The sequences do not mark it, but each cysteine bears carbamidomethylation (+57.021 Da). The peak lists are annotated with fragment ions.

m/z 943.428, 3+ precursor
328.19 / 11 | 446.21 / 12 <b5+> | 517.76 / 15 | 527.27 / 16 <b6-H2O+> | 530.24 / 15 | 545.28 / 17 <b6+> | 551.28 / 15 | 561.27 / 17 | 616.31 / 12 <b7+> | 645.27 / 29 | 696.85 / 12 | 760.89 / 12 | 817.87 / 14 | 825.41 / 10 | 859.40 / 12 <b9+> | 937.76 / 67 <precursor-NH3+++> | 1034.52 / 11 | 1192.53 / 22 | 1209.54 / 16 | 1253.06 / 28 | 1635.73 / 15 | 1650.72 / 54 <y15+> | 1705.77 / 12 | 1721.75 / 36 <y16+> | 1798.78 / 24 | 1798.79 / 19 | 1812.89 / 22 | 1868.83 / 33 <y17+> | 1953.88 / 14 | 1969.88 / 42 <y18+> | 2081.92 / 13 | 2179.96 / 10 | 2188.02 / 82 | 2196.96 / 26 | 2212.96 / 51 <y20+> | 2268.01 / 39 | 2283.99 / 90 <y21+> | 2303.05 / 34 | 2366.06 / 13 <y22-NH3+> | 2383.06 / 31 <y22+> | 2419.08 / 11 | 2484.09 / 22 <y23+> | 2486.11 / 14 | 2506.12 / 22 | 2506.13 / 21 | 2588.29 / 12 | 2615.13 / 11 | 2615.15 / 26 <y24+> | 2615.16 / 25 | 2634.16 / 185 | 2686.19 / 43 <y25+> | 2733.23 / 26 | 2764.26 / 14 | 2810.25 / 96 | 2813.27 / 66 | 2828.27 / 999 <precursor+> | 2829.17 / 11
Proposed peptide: AAAMTVANETFAPEGGDM(+15.99)DIRPYDGGR [very likely]
Modified residues: oxidation on M18
Backbone bonds with an ion: 10 of 26
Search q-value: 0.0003
Observed mass: 2827.262 Da

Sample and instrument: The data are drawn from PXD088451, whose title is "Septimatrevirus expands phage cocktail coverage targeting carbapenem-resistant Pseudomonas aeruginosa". Proteins extracted in SDT buffer at 95°C, FASP digestion with trypsin, peptides extracted with formic acid/acetonitrile into PEG-preloaded vials; nanoLC (RSLC, 2-column, 108 min) DDA on timsTOF HT. Protease used: trypsin. Instrument of acquisition: timsTOF HT.